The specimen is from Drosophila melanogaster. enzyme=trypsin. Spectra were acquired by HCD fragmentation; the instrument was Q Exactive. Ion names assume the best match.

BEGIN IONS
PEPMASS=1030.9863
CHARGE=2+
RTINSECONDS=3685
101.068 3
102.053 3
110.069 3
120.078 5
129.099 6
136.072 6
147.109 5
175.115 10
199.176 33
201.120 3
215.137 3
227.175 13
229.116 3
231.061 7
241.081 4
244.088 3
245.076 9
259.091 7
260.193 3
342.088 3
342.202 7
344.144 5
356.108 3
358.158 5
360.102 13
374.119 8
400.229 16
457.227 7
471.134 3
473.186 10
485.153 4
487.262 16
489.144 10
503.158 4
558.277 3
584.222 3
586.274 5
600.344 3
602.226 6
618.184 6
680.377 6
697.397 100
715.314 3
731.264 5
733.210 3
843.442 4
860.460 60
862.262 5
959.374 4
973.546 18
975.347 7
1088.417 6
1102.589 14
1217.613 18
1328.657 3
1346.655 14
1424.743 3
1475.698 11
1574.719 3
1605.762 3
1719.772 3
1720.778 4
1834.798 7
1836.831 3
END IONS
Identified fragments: 400.229 (y4) | 487.262 (y5 +S) | 600.344 (y6 +L) | 697.397 (y7 +P) | 860.460 (y8 +Y) | 973.546 (y9 +I) | 1102.589 (y10 +E) | 1217.613 (y11 +D) | 1346.655 (y12 +E) | 1475.698 (y13 +E) | 1719.772 (y15 +DE) | 1834.798 (y16 +D) | 227.175 (b2 +II) | 342.202 (b3 +D) | 457.227 (b4 +D) | 586.274 (b5 +E) | 715.314 (b6 +E) | 959.374 (b8 +ED) | 1088.417 (b9 +E) | 1574.719 (b13) | 680.377 (y7-NH3) | 843.442 (y8-NH3) | 1328.657 (y12-H2O) | 558.277 (a5) | 229.116 (internal ID) | 231.061 (internal DD) | 241.081 (internal EE-H2O) | 245.076 (internal DE) | 259.091 (internal EE) | 344.144 (internal IDD) | 356.108 (internal DEE-H2O) | 358.158 (internal DEI) | 360.102 (internal DDE) | 374.119 (internal DEE) | 473.186 (internal IDDE) | 489.144 (internal DDEE) | 503.158 (internal DEEE) | 1720.778 (y15+i)
Putative peptide: IIDDEEEDEIYPLSGPAR
Confidence in the match: 99%
Molecular formula: C89H137N21O35 | Error: -0.3 ppm | Matched intensity: 76% | Cleavages seen: 13 of 17 | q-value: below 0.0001 | Protein: RE31520p (Dmel\CG9667, Q9VHV6) | Protein positions: 199-216 | Organism: Drosophila melanogaster